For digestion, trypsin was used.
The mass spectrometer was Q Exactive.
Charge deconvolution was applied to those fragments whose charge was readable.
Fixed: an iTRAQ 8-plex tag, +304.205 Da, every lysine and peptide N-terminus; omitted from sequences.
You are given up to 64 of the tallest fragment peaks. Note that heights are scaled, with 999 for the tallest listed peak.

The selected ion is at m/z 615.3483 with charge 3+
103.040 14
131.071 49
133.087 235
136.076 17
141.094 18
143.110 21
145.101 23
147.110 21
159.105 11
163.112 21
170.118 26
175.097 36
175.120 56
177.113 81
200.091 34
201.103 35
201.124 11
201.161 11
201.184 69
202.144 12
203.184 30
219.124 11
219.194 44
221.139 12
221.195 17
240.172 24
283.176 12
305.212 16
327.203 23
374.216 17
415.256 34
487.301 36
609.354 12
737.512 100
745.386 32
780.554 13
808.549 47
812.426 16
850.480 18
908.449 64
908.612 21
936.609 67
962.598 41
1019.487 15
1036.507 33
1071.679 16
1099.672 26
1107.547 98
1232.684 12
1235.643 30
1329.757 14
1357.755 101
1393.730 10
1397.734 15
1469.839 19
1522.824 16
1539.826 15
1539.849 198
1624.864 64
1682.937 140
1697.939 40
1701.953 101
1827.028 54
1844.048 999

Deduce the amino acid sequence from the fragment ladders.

The neutral mass is 1843.023 Da for the 3+ precursor at m/z 615.3483.

y ions: C-terminus first, starting mass water plus a proton (19.018):
y1 175.120: +156.102 = R
y3 374.216: +199.096 = a gap that may be A + Q (this step gives no order)
y4 487.301: +113.085 = L/I
y6 745.386: +258.085 = a gap consistent with E + E
y7 908.449: +163.063 = Y
y8 1036.507: +128.058 = Q
y9 1107.547: +71.040 = A
Mass difference, last y ion to MH+: 736.48 = K(+304.21) with the terminal +304.21

b ladder (N-terminus first), start = proton (1.007):
b1 737.512: +736.505 = K(+304.21) with the terminal +304.21
b2 808.549: +71.037 = A
b3 936.609: +128.060 = Q
b4 1099.672: +163.063 = Y
b6 1357.755: +258.083 = a gap consistent with E + E

Result: KAQY[gap 258.083]L[gap 199.096]R, incomplete where a mass is shown. Leu and Ile weigh the same, so both are written L.

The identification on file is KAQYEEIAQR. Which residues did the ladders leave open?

258.083: EE, 258.085 by calculation
199.096: AQ, 199.096 by calculation
The whole peptide comes to 1843.041 Da, against 1843.023 measured.

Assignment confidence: firm
Peak identities: 175.12 = y1 +R | 374.22 = y3 +AQ | 487.30 = y4 +I | 745.39 = y6 +EE | 908.45 = y7 +Y | 1036.51 = y8 +Q | 1107.55 = y9 +A | 737.51 = b1 +K | 808.55 = b2 +A | 936.61 = b3 +Q | 1099.67 = b4 +Y | 1357.76 = b6 +EE | 1019.49 = y8-NH3 | 780.55 = a2 | 908.61 = a3 | 1071.68 = a4 | 1329.76 = a6 | 609.35 = precursor-H2O^3 | 1844.05 = precursor | 136.08 = immonium Y | 305.21 = tag ion